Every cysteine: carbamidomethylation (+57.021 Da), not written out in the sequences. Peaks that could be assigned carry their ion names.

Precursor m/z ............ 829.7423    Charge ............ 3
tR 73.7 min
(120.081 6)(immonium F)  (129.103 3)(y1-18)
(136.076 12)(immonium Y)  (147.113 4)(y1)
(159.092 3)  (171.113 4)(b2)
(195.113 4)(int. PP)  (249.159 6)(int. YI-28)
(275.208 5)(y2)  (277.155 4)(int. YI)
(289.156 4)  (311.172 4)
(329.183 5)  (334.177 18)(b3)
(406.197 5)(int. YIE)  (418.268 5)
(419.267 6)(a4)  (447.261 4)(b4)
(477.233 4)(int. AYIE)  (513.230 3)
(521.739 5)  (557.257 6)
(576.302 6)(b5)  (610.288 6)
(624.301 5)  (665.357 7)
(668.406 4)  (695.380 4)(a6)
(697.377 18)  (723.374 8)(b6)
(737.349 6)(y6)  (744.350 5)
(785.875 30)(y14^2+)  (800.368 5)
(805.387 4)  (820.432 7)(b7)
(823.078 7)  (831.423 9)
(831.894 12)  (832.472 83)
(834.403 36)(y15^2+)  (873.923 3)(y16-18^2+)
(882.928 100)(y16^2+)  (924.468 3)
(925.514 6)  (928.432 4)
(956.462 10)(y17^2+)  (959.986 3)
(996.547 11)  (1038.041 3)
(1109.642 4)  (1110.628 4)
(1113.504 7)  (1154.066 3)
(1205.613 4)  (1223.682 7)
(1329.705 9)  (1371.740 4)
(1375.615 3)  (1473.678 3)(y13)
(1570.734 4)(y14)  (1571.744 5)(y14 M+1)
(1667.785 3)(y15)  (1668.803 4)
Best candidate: VAYIEFPPPPPLDADQMESDKK
ID confidence: 0.99
Lower-ranked matches: -
Mods: none
Chemical formula: C113H171N25O36S
Calculated mass: 2486.2039 Da
Error: +0.5 ppm
Intensity explained: 53%
Backbone bonds with an ion: 11 of 21
Protein match: Ankyrin 3 (Ank3, A0ABK0M8U1)
Protein's organism: Rattus norvegicus
Measured neutral mass: 2486.205 Da
Residues whose order the peaks leave open: V1-A2, P10-Q16, M17-D20

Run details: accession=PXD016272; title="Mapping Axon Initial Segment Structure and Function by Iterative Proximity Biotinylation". Derived from Rattus norvegicus. Conditions of this sample: strain: Sprague-Dawley; material: primary hippocampal neurons; extract: streptavidin pull-down of biotinylated proteins. enzyme=trypsin. Method used for fragmentation: HCD.